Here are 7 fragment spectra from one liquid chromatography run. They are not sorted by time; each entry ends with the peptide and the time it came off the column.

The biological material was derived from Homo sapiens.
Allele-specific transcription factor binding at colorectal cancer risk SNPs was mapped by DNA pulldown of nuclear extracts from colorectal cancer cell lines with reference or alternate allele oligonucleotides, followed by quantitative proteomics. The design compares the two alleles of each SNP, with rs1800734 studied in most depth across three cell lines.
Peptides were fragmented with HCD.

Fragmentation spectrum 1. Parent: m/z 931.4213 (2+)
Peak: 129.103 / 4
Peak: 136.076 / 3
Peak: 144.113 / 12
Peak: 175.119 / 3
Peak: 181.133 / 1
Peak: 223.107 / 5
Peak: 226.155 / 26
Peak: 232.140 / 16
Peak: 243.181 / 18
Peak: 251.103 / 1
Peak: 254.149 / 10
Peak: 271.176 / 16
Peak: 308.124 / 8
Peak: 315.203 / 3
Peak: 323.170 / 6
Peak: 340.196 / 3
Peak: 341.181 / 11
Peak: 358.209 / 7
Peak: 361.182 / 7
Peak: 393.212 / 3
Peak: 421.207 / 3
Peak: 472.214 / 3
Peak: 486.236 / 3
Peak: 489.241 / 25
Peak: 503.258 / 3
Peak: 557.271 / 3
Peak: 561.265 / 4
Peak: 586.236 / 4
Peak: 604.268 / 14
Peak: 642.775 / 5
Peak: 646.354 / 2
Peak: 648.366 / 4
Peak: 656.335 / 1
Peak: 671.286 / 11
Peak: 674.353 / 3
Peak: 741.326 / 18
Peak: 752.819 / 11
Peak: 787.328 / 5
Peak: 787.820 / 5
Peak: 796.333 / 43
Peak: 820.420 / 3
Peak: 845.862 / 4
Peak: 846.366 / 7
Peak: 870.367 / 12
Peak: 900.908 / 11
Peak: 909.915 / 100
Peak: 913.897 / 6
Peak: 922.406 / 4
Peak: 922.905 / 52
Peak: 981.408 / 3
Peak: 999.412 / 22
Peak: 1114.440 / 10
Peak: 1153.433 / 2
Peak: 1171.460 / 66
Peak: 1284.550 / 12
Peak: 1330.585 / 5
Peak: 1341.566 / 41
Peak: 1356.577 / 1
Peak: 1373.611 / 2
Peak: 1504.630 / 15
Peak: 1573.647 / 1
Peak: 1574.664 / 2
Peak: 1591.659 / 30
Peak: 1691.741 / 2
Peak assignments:
175.12,y1
232.14,y2
361.18,y3
489.24,y4
604.27,y5
741.33,y6
870.37,y7
999.41,y8
1114.44,y9
1171.46,y10
586.24,y10++
1284.55,y11
642.78,y11++
1341.57,y12
671.29,y12++
1504.63,y13
752.82,y13++
1591.66,y14
796.33,y14++
845.86,y15++
271.18,b2
358.21,b3
472.21,y4-NH3
981.41,y8-H2O
1573.65,y14-H2O
787.33,y14-H2O++
787.82,y14-NH3++
254.15,b2-NH3
340.20,b3-H2O
341.18,b3-NH3
503.26,b4-H2O
674.35,b6-NH3
1356.58,b12-NH3
144.11,a1
243.18,a2
922.41,p-H2O++
922.91,p-NH3++
223.11,internal SY-CO
251.10,internal SY
308.12,internal SYG
421.21,internal SYGI
136.08,imm Y
846.37,y15++ isotope
Possible identities:
1) [Carbamyl]-KVSYGIGDEEHDQEGR (near certain, 99%)
Eluted at 23.3 min

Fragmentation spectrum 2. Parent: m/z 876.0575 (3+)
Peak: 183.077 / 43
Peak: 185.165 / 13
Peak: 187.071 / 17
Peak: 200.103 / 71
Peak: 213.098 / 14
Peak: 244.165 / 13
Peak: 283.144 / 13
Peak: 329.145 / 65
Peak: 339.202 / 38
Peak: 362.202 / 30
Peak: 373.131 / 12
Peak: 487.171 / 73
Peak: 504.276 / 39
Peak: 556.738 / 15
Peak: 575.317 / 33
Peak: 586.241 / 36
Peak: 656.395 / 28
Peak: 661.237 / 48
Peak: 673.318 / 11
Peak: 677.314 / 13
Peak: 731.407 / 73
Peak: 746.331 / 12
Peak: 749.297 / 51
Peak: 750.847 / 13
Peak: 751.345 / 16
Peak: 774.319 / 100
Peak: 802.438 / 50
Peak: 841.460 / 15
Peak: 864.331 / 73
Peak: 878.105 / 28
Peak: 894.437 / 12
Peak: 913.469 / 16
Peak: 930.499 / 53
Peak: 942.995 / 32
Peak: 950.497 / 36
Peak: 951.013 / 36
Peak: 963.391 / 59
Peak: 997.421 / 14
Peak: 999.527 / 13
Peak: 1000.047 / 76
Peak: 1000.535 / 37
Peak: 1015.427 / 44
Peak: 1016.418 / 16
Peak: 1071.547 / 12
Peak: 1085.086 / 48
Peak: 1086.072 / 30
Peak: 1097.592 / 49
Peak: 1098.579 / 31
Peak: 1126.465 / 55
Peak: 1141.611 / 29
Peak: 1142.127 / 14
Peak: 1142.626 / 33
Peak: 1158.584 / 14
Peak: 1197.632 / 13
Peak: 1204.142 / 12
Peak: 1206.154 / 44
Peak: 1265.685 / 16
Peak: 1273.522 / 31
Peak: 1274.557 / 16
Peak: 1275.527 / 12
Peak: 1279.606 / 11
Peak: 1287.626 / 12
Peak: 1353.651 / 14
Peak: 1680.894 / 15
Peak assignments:
213.10,y2
373.13,y3
187.07,y3++
487.17,y4
586.24,y5
749.30,y6
864.33,y7
963.39,y8
1126.47,y9
1273.52,y10
661.24,b5
774.32,b6
1015.43,b9
556.74,b10++
1353.65,b12
677.31,b12++
750.85,b13++
997.42,b9-H2O
746.33,a6
339.20,internal PLQ
751.35,b13++ isotope
Possible identities:
1) YDNMHIPGSPLQFYVDYVNC[Carbamidomethyl]GH (near certain, 99%)
Eluted at 192.6 min

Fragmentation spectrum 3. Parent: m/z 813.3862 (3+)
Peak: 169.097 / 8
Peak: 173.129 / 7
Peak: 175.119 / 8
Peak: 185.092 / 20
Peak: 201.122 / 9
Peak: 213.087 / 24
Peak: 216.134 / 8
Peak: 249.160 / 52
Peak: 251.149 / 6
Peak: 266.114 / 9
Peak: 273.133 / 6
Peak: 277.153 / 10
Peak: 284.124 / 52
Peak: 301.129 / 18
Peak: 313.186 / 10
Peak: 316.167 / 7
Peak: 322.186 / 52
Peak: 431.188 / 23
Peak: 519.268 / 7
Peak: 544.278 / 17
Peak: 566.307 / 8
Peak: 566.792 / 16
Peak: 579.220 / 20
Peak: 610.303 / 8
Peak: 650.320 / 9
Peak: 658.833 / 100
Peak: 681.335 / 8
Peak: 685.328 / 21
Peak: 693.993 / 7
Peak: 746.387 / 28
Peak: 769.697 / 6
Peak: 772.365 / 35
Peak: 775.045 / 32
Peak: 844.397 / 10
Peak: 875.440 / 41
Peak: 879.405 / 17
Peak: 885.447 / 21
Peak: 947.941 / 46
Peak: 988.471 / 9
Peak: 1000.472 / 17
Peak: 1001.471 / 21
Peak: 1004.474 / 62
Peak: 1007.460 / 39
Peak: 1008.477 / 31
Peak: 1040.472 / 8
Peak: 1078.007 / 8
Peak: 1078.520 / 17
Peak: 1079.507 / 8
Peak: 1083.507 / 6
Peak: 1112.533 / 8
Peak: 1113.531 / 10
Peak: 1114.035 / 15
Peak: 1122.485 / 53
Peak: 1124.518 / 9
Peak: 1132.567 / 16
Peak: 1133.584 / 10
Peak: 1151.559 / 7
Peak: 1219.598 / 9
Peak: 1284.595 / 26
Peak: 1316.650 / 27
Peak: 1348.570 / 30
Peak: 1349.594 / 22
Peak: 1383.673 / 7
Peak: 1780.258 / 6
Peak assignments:
746.39,y7
875.44,y8
1004.47,y9
1132.57,y10
566.79,y10++
1219.60,y11
610.30,y11++
1316.65,y12
658.83,y12++
879.41,y15++
947.94,y16++
1078.01,y18++
1113.53,y19++
775.05,y20+++
213.09,b2
284.12,b3
431.19,b4
544.28,b5
681.34,b6
844.40,b7
1007.46,b8
1122.49,b9
650.32,y12-NH3++
266.11,b3-H2O
185.09,a2
169.10,internal PA
216.13,internal SK
251.15,internal LH
273.13,internal HY-CO
301.13,internal HY
313.19,internal PSK
316.17,internal PAF
566.31,internal PAFLH
579.22,internal HYYD
1114.04,y19++ isotope
Possible identities:
1) DPAFLHYYDPSKEENRPVGGF (near certain, 99%)
Eluted at 114.2 min

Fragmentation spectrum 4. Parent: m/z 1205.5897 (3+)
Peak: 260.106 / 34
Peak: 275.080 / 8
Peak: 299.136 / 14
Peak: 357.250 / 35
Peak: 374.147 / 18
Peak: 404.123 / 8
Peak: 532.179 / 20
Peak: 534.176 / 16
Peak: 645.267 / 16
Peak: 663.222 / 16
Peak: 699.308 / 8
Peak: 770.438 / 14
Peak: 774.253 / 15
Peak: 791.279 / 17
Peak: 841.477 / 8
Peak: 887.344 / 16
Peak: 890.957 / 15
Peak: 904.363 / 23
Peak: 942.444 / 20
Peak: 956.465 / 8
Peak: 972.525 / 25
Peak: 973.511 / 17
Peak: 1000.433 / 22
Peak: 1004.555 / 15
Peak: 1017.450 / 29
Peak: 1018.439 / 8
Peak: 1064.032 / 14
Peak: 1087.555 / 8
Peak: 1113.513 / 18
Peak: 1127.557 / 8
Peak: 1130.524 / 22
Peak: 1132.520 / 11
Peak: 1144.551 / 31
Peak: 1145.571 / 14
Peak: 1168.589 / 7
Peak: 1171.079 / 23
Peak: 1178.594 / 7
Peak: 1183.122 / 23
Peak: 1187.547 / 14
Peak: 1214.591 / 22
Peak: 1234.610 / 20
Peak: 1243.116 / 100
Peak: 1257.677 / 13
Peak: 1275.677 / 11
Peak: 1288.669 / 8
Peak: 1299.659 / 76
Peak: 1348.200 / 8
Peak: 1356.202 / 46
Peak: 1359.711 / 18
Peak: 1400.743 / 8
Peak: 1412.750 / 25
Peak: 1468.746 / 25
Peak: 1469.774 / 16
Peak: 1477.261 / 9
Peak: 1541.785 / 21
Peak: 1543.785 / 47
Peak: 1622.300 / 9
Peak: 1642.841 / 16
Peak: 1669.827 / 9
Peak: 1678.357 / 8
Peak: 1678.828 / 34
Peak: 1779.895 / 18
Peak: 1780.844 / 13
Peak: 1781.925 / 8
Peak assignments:
357.25,y3
770.44,y7
841.48,y8
972.53,y9
1087.56,y10
1144.55,y11
1543.79,y15
1642.84,y16
1779.90,y17
1127.56,y21++
1171.08,y22++
1214.59,y23++
1243.12,y24++
1299.66,y25++
1356.20,y26++
1412.75,y27++
1678.36,y31++
260.11,b2
374.15,b3
534.18,b4
663.22,b5
791.28,b6
904.36,b7
1017.45,b8
1130.52,b9
1187.55,b10
1468.75,y14-H2O
1234.61,y24-NH3++
1669.83,y31-NH3++
774.25,b6-NH3
887.34,b7-NH3
1000.43,b8-NH3
1113.51,b9-NH3
275.08,internal NC[Carbamidomethyl]
404.12,internal NC[Carbamidomethyl]E
532.18,internal QNC[Carbamidomethyl]E
Possible identities:
1) MQNC[Carbamidomethyl]EQLLLGSSQAFQHVGQTLGDMAGQEVLPK (near certain, 99%)
Eluted at 210.3 min

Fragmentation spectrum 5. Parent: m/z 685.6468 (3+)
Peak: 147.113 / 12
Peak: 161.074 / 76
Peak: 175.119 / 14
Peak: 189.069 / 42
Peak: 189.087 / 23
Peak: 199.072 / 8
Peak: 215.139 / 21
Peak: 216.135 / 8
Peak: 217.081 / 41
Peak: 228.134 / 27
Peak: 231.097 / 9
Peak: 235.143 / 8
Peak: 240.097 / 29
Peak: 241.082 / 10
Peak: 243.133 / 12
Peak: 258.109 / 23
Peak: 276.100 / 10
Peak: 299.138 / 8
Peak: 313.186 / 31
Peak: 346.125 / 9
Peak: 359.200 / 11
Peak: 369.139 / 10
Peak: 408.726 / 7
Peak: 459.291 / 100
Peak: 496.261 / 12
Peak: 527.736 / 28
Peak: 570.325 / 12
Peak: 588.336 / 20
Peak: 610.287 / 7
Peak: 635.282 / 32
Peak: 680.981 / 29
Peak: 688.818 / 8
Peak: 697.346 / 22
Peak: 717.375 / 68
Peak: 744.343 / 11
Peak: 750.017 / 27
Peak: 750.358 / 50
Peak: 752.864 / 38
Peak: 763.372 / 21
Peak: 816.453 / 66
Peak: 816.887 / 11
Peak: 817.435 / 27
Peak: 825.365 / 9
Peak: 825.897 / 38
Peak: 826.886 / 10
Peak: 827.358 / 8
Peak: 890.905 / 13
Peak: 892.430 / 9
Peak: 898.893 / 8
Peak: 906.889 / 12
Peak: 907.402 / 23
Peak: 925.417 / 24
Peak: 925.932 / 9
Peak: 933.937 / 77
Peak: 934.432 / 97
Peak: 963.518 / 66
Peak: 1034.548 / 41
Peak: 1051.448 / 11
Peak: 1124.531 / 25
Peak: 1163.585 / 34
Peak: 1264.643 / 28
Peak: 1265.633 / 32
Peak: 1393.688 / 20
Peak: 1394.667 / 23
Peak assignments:
147.11,y1
459.29,y4
588.34,y5
717.38,y6
816.45,y7
408.73,y7++
963.52,y8
1034.55,y9
1163.59,y10
1264.64,y11
1393.69,y12
697.35,y12++
825.90,y14++
933.94,y16++
189.07,b2
276.10,b3
570.33,y5-H2O
752.86,y13-NH3++
816.89,y14-H2O++
925.42,y16-NH3++
161.07,a2
189.09,internal SE-CO
199.07,internal SE-H2O
216.14,internal SK
217.08,internal SE
231.10,internal ET
240.10,internal EQ-H2O
258.11,internal EQ
313.19,internal PSK
346.13,internal SEE
934.43,y16++ isotope
Possible identities:
1) GMSEEQETEAFVEEPSKK (near certain, 99%)
Eluted at 45.3 min

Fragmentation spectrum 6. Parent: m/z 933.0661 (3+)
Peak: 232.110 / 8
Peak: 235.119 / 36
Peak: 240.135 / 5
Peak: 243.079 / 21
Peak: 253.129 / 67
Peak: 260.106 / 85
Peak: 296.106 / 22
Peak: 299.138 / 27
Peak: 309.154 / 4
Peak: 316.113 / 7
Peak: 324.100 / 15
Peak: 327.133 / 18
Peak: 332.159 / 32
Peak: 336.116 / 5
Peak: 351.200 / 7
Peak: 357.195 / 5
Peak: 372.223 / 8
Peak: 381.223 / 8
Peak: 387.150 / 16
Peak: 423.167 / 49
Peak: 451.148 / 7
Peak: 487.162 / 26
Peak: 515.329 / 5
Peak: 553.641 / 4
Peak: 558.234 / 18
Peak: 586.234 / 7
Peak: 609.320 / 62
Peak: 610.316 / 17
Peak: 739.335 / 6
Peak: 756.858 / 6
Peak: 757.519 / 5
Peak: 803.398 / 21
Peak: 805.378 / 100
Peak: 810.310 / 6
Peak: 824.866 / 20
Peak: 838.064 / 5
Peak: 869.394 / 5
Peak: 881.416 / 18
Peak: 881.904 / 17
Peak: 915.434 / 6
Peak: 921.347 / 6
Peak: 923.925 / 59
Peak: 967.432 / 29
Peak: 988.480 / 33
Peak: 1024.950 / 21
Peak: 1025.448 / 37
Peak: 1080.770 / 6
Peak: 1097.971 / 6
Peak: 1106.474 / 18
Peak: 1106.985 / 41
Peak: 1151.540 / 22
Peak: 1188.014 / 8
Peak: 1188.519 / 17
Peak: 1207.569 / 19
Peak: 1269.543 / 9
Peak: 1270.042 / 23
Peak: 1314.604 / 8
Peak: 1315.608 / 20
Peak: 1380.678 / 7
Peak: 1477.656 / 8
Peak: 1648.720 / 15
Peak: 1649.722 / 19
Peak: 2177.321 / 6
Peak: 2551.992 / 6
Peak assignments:
253.13,y2
381.22,y3
609.32,y5
803.40,y7
988.48,y9
1151.54,y10
1314.60,y11
1477.66,y12
739.34,y12++
1648.72,y14
824.87,y14++
881.42,y15++
967.43,y17++
1024.95,y18++
1106.47,y19++
1188.01,y20++
1269.54,y21++
260.11,b2
423.17,b3
586.23,b4
921.35,b7
235.12,y2-H2O
1097.97,y19-NH3++
232.11,a2
558.23,a4
296.11,internal C[Carbamidomethyl]Y-CO
299.14,internal YY-CO
324.10,internal C[Carbamidomethyl]Y
327.13,internal YY
336.12,internal YDG
357.20,internal PMK
451.15,internal YDGD
487.16,internal C[Carbamidomethyl]YY
1025.45,y18++ isotope
1106.99,y19++ isotope
1188.52,y20++ isotope
1270.04,y21++ isotope
1649.72,y14 isotope
Possible identities:
1) VC[Carbamidomethyl]YYYDGDIGNYYYGQGHPMKPH (near certain, 99%)
Eluted at 81.0 min

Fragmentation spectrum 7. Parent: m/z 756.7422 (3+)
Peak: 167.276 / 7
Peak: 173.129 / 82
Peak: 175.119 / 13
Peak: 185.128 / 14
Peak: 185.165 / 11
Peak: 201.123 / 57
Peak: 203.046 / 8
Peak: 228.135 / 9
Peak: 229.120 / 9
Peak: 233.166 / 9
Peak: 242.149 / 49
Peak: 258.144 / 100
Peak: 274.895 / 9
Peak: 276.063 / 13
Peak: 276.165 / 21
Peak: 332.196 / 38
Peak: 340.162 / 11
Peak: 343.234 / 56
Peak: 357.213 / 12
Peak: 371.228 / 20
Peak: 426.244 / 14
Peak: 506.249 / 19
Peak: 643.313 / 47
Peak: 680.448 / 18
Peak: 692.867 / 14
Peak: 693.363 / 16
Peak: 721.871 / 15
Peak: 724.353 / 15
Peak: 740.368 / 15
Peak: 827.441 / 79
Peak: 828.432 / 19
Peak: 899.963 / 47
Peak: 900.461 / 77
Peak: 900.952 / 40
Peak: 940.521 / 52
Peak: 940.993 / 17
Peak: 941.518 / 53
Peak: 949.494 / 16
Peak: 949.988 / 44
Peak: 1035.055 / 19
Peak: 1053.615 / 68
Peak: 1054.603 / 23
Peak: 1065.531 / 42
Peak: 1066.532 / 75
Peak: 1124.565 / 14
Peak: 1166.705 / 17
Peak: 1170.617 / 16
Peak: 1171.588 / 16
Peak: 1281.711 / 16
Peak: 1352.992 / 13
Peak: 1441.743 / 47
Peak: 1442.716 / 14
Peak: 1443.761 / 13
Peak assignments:
175.12,y1
276.17,y2
506.25,y4
643.31,y5
827.44,y7
940.52,y8
1053.62,y9
1166.71,y10
1281.71,y11
899.96,y16++
949.49,y17++
201.12,b2
258.14,b3
371.23,b4
1441.74,b14
940.99,y17-NH3++
173.13,a2
343.23,a4
185.13,internal LA
276.06,internal C[Carbamidomethyl]D
900.46,y16++ isotope
941.52,y8 isotope
Possible identities:
1) SLGLVGNSVC[Carbamidomethyl]DILLALHTETR (near certain, 99%)
Eluted at 215.0 min